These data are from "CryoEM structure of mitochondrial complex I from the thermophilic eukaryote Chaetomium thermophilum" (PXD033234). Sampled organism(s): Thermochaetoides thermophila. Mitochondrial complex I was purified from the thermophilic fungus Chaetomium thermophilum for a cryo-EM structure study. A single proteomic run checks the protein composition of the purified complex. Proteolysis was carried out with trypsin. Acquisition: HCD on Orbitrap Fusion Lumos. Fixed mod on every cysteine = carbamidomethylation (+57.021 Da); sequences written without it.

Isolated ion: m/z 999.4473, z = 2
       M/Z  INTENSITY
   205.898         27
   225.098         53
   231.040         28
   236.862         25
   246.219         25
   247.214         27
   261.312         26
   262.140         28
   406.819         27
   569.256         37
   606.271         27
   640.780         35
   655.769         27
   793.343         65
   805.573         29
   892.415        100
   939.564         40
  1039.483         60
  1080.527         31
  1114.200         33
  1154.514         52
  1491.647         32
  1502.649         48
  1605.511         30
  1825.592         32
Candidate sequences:
1) SHPDGALDVFDGSFGFSVGS - 0.90
Modifications: none
Formula: C89H124N22O31
Calculated monoisotopic mass: 1996.8803 Da
Mass error: -0.1 ppm
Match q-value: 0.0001
Source protein: precorrin-2 dehydrogenase (CTHT_0064810, G0SG27)
Protein positions: 238-257
Observed mass: 1996.880 Da
Order not fixed by the main ion series: S1-H2, P3-D8, S13-G15, F16-S17, V18-S20
Matched peaks: 225.098 is b2; 262.140 is y3; 569.256 is int PDGALD; 606.271 is b12^2; 640.780 is b13-H2O^2; 793.343 is b8; 892.415 is b9; 1039.483 is b10; 1154.514 is b11; 1502.649 is b15